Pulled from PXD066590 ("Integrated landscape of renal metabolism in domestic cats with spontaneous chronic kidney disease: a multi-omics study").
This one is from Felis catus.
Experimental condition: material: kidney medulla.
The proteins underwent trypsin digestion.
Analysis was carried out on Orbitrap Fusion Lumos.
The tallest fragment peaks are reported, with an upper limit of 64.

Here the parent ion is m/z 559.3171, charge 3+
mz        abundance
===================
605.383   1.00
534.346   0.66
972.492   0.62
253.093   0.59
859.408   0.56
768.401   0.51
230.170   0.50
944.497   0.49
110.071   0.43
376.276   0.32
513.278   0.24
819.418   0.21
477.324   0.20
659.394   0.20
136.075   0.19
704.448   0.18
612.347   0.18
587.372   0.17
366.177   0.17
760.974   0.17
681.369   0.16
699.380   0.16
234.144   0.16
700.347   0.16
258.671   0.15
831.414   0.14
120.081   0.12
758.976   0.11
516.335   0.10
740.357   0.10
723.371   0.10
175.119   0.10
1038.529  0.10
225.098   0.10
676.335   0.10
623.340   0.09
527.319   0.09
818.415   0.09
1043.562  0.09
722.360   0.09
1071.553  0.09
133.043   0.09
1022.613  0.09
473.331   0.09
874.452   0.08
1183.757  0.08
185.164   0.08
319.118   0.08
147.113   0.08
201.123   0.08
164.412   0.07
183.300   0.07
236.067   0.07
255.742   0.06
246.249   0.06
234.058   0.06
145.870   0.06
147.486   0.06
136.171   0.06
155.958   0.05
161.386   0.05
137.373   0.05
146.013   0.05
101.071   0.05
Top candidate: RLGGEVSC(+57.02)LVAGTK(+229.16), probability 99%
Monoisotopic mass: 1674.9290 Da
Precursor error: +0.3 ppm
Backbone bonds with an ion: 9 of 13
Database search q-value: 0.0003
Source protein: Electron transfer flavoprotein subunit alpha, mitochondrial (ETFA, A0ABI7Y222)
Neutral mass: 1674.929 Da
Residues the ladder does not order: R1-E5
Identified fragments:
376.276 y1
477.324 y2
534.346 y3
605.383 y4
704.448 y5
513.278 b5
612.347 b6
699.380 b7
859.408 b8
972.492 b9
1071.553 b10
516.335 y3-H2O
258.671 y3-H2O^2
587.372 y4-H2O
681.369 b7-H2O
831.414 a8
944.497 a9
1043.562 a10
133.043 C(cam) immonium
230.170 whole tag